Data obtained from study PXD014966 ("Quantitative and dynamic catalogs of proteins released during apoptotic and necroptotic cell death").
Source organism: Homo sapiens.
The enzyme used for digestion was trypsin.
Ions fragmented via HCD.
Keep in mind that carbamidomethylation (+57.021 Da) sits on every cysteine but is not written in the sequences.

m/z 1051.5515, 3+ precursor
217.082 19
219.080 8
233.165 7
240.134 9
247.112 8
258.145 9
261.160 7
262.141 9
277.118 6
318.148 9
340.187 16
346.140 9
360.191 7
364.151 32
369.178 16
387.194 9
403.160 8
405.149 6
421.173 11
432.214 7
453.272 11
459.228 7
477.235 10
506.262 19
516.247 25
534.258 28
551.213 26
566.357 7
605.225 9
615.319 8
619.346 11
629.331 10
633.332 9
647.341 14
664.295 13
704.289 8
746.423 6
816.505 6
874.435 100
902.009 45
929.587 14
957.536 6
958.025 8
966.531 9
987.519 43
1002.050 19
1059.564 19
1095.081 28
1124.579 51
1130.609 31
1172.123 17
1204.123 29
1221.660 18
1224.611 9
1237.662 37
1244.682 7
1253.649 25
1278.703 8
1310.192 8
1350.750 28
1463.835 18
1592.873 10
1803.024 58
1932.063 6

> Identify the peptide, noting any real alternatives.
{"GISEFIVM(ox)AADAEPLEIILHLPLLCEDK": 0.99}

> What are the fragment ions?
mz,ion
874.44,y7
1803.02,y15
1124.58,y9
902.01,y15^2+
987.52,y8
1237.66,y10
364.15,internal SEF
1130.61,y20^2+
1204.12,y21^2+
1350.75,y11
534.26,b5
1095.08,y19^2+
551.21,y4
1253.65,y22^2+
516.25,b5-H2O
506.26,a5
1059.56,y18^2+
1002.05,y17^2+
217.08,internal SE
1221.66,y22-CH4SO^2+
1463.84,y12
1172.12,y21-CH4SO^2+
340.19,internal EPL
369.18,b4-H2O
647.34,b6
664.30,y5
619.35,a6
453.27,internal PLEI
477.24,internal ISEF
629.33,b6-H2O
1592.87,y13
240.13,b3-H2O
346.14,internal SEF-H2O
258.15,b3
262.14,y2
318.15,internal VM(ox)A
966.53,y16^2+
219.08,internal M(ox)A
1310.19,y23^2+
247.11,internal VM(ox)
958.03,y16-NH3^2+
566.36,internal PLEII
233.17,internal FI-CO
261.16,internal FI
1932.06,y16
277.12,internal EF

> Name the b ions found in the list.
b3, b5 and b6.